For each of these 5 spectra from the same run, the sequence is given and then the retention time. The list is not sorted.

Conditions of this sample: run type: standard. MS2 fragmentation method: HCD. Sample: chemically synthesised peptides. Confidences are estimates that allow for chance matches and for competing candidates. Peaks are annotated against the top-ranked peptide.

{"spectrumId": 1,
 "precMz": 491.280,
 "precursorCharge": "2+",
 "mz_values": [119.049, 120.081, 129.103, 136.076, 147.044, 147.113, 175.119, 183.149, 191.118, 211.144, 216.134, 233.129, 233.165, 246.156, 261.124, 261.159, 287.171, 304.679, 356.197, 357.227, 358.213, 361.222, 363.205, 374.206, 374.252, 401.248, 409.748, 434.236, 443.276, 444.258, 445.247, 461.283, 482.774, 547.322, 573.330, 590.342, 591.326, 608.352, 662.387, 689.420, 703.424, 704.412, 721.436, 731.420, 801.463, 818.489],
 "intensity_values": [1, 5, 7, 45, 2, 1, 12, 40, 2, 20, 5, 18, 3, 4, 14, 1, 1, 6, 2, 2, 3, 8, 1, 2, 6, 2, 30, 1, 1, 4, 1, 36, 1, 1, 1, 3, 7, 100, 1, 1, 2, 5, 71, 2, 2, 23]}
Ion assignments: 175.119 y_1, 246.156 y_2, 374.252 y_3, 461.283 y_4, 608.352 y_5, 304.679 y_5^2, 721.436 y_6, 361.222 y_6^2, 818.489 y_7, 409.748 y_7^2, 261.124 b_2, 374.206 b_3, 357.227 y_3-NH3, 443.276 y_4-H2O, 444.258 y_4-NH3, 590.342 y_5-H2O, 591.326 y_5-NH3, 703.424 y_6-H2O, 704.412 y_6-NH3, 801.463 y_7-NH3, 356.197 b_3-H2O, 233.129 a_2, 183.149 int PL-CO, 211.144 int PL, 216.134 int SK, 233.165 int LF-CO, 261.159 int LF, 287.171 int SKA, 358.213 int PLF, 363.205 int FSK, 445.247 int PLFS, 120.081 imm. F, 136.076 imm. Y
Call: YPLFSKAR (confidence 0.99)
RT (min): 25.8

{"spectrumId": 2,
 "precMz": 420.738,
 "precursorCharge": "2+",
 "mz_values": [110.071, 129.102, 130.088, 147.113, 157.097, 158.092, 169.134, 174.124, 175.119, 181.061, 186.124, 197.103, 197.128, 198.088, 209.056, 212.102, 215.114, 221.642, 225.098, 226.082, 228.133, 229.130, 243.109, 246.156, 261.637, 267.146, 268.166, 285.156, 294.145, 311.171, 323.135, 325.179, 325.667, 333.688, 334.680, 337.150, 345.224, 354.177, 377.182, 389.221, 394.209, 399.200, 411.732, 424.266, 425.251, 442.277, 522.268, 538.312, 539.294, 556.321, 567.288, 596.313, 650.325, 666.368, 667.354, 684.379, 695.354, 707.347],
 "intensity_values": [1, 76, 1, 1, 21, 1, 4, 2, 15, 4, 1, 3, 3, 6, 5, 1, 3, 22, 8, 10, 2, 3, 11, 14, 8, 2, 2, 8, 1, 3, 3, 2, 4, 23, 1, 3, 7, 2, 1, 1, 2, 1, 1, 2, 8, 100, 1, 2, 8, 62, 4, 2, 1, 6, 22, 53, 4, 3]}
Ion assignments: 175.119 y_1, 246.156 y_2, 345.224 y_3, 442.277 y_4, 221.642 y_4^2, 556.321 y_5, 684.379 y_6, 157.097 b_2, 285.156 b_3, 399.200 b_4, 158.092 y_1-NH3, 229.130 y_2-NH3, 424.266 y_4-H2O, 425.251 y_4-NH3, 539.294 y_5-NH3, 667.354 y_6-NH3, 267.146 b_3-H2O, 129.102 a_2, 411.732 precursor-H2O^2, 169.134 int PV-CO, 197.128 int PV, 212.102 int NP, 215.114 int QN-CO, 228.133 int VQ, 243.109 int QN, 268.166 int PVA, 311.171 int NPV
Call: GVQNPVAR (confidence 0.99)
RT (min): 17.5

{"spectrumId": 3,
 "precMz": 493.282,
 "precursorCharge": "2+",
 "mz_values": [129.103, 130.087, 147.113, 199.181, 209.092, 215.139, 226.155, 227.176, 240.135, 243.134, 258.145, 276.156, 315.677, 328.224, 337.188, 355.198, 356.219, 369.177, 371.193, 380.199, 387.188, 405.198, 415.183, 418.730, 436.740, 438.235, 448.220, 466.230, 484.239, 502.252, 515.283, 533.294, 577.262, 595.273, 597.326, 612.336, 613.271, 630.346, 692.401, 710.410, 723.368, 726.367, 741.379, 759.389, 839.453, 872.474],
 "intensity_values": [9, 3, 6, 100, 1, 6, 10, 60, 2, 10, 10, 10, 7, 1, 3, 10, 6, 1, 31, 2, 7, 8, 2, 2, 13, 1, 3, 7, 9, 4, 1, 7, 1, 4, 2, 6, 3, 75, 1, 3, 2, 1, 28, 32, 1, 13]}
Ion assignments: 147.113 y_1, 276.156 y_2, 405.198 y_3, 533.294 y_4, 630.346 y_5, 315.677 y_5^2, 759.389 y_6, 380.199 y_6^2, 872.474 y_7, 436.740 y_7^2, 227.176 b_2, 356.219 b_3, 710.410 b_6, 839.453 b_7, 129.103 y_1-H2O, 130.087 y_1-NH3, 258.145 y_2-H2O, 387.188 y_3-H2O, 515.283 y_4-H2O, 612.336 y_5-H2O, 741.379 y_6-H2O, 371.193 y_6-H2O^2, 692.401 b_6-H2O, 199.181 a_2, 328.224 a_3, 215.139 int LE-CO, 226.155 int PK, 243.134 int LE, 337.188 int EPK-H2O, 355.198 int EPK, 484.239 int EPKE
Call: LLEPKEEK (confidence 0.99)
RT (min): 15.9

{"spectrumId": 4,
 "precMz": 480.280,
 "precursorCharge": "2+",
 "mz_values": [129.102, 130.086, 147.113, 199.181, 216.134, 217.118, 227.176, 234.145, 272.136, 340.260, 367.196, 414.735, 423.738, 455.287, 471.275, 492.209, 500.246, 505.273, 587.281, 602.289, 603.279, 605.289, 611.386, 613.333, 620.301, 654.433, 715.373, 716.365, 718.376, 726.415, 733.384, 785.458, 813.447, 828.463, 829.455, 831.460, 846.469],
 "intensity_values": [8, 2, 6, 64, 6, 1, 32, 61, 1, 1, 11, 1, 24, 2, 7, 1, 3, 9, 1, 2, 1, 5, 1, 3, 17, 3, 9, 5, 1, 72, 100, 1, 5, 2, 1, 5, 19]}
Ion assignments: 147.113 y_1, 234.145 y_2, 505.273 y_4, 620.301 y_5, 733.384 y_6, 367.196 y_6^2, 846.469 y_7, 423.738 y_7^2, 227.176 b_2, 340.260 b_3, 455.287 b_4, 611.386 b_5, 726.415 b_6, 813.447 b_7, 129.102 y_1-H2O, 130.086 y_1-NH3, 216.134 y_2-H2O, 217.118 y_2-NH3, 602.289 y_5-H2O, 603.279 y_5-NH3, 715.373 y_6-H2O, 828.463 y_7-H2O, 414.735 y_7-H2O^2, 199.181 a_2, 471.275 precursor-H2O^2, 272.136 int DR, 500.246 int LDRD
Call: LLLDRDSK (confidence 0.99)
RT (min): 22.3

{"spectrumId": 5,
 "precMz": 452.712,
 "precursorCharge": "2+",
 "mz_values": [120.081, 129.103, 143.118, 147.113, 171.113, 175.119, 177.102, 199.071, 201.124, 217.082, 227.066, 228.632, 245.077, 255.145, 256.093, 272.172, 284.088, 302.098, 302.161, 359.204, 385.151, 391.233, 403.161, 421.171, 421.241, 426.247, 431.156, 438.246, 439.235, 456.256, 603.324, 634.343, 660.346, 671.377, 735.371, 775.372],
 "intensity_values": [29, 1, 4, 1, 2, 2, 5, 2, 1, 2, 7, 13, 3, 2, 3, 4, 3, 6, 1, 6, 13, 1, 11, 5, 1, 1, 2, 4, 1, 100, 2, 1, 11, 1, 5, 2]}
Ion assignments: 175.119 y_1, 272.172 y_2, 359.204 y_3, 456.256 y_4, 228.632 y_4^2, 603.324 y_5, 660.346 y_6, 775.372 y_7, 245.077 b_2, 302.098 b_3, 255.145 y_2-NH3, 438.246 y_4-H2O, 227.066 b_2-H2O, 284.088 b_3-H2O, 431.156 b_4-H2O, 217.082 a_2, 120.081 imm. F
Call: EDGFPSPR (confidence 0.99)
RT (min): 24.3